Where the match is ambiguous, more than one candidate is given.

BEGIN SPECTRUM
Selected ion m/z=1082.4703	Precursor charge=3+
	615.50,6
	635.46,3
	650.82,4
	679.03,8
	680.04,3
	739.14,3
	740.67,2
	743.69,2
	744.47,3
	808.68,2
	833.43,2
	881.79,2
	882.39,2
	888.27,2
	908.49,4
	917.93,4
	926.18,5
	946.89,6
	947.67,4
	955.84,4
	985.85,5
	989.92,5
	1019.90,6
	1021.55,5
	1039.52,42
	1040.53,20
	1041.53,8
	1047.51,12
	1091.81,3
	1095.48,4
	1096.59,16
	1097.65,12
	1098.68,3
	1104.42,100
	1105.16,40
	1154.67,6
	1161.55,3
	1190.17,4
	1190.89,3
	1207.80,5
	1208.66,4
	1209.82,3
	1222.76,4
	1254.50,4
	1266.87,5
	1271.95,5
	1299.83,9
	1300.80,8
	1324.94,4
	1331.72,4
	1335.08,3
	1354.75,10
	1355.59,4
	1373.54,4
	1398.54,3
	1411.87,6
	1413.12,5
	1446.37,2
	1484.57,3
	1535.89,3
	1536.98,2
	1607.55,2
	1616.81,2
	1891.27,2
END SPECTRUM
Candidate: YEEPEYDIPAFGFDSEPELSE[+57.0215]EPVEDR
How sure: very low, 15%
Competing matches: YEEPEYDIPAFGFDSEPE[+57.0215]LSEEPVEDR [very low, 10%]
Too few site-determining ions to place the modification firmly.
Peaks accounted for for the leading candidate:
y19++ 1104.42
b8 1039.52
b8 isotope 1040.53
b11 1354.75
y22++ 1299.83
y11++ 679.03
y5 615.50
b12 1411.87
b8-H2O 1021.55
b10 1207.80
b11 isotope 1355.59
b7-H2O 908.49
b10 isotope 1208.66
y6 744.47
y12++ 743.69

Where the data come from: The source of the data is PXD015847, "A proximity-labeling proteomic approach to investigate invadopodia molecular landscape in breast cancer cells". The origin of the sample is Homo sapiens. Recorded for this sample: strain: MDA-MB-231; material: cells; extract: avidin pulldown of biotinylated proteins. Enzyme used for proteolysis: trypsin. The instrument was LTQ Orbitrap Velos. The fragment scans are low resolution (about ±0.5 m/z).